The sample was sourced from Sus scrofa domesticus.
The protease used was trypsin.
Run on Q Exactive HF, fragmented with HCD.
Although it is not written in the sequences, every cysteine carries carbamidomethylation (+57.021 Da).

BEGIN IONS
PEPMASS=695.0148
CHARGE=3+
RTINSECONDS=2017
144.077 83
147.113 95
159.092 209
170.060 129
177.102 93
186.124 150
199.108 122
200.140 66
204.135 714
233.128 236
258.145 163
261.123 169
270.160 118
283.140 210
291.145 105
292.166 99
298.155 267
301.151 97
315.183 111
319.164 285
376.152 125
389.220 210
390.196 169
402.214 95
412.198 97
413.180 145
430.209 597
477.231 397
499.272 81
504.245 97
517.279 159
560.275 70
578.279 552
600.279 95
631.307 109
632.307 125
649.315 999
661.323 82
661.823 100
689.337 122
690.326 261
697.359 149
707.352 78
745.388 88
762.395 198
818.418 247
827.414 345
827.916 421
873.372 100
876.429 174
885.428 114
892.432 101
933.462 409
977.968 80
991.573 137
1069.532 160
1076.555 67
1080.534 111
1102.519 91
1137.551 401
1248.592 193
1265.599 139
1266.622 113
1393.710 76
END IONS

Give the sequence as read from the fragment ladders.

For the precursor at m/z 695.0148 in charge state 3+, the neutral mass is 2082.023 Da.

y series | from C-terminus | start H2O + H+ (19.018):
y1 147.113: +128.095 = K
y2 204.135: +57.022 = G
y3 319.164: +115.029 = D
y4 390.196: +71.032 = A
y5 477.231: +87.035 = S
y6 578.279: +101.048 = T
y7 649.315: +71.036 = A
y8 762.395: +113.080 = L/I
y10 933.462: +171.067 = a gap that may be G + N (this step gives no order)
y11 1080.534: +147.072 = F
y12 1137.551: +57.017 = G
y13 1265.599: +128.048 = Q
y14 1393.710: +128.111 = K
Spacing between the final y ion and MH+: 689.32 = a gap (residues unknown)

b ladder (N-terminus first), start = proton (1.007):
b2 315.183: +314.176 = a gap that may be K + W (this step gives no order)
b3 430.209: +115.026 = D
b5 690.326: +260.117 = a gap that may be L/I + M(+15.99), or P + Y (this step gives no order)
b6 818.418: +128.092 = K

Result: <314.176>D<260.117>KQGF<171.067>LATSADGK, incomplete where a mass is shown. I and L are not distinguished.

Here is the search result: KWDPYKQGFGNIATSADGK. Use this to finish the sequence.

KW accounts for the 314.176 gap (calc. 314.174).
PY accounts for the 260.117 gap (calc. 260.116).
GN accounts for the 171.067 gap (calc. 171.064).
Its calculated mass is 2082.017 Da, and the precursor gives 2082.023.

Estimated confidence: 99%
Interpreted peaks: y1 = 147.113, Imm-W = 159.092, y2-H2O = 186.124, y2 = 204.135, int. PY-CO = 233.128, int. PY = 261.123, int. YK = 292.166, b2-NH3 = 298.155, y3-H2O = 301.151, b2 = 315.183, y3 = 319.164, int. DPY = 376.152, int. PYK = 389.220, y4 = 390.196, a3 = 402.214, b3-H2O = 412.198, b3-NH3 = 413.180, b3 = 430.209, y5 = 477.231, int. DPYK = 504.245, int. PYKQ = 517.279, y6-H2O = 560.275, y6 = 578.279, y7-H2O = 631.307, y7 = 649.315, b11++ = 661.323, b11++ 13C = 661.823, prec-NH3+++ = 689.337, b5 = 690.326, y14++ = 697.359, y8 = 762.395, b6 = 818.418, y16++ = 827.414, y16++ 13C = 827.916, y10 = 933.462, y18++ = 977.968, y11 = 1080.534, y12 = 1137.551, y13-NH3 = 1248.592, y13 = 1265.599, y14 = 1393.710